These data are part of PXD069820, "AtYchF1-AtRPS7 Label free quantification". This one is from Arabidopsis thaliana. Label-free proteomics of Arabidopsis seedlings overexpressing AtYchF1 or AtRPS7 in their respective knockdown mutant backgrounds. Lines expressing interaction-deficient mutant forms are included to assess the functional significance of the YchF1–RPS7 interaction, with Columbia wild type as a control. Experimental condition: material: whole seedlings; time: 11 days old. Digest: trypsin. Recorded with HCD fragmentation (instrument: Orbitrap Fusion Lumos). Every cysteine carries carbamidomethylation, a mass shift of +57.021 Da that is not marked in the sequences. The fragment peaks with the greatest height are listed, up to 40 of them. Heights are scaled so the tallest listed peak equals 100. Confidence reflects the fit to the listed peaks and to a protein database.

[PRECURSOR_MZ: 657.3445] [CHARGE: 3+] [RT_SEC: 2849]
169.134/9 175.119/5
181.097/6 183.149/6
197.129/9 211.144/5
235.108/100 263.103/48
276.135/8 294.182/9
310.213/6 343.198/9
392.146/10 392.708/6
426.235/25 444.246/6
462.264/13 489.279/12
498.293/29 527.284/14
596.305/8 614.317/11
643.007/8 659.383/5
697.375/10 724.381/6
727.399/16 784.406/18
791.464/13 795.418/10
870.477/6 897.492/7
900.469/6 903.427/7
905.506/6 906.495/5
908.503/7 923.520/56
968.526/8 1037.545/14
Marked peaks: {"y1 +R": 175.119, "y7": 697.375, "y8 +S": 784.406, "y8++": 392.708, "y9 +L": 897.492, "y10 +A": 968.526, "b8": 903.427}
Putative peptide: M[Oxidation]GLNDKDIVALSGGHTLGR
Confidence: high
Mass error: +3.3 ppm | Backbone bonds with an ion: 6 of 18 | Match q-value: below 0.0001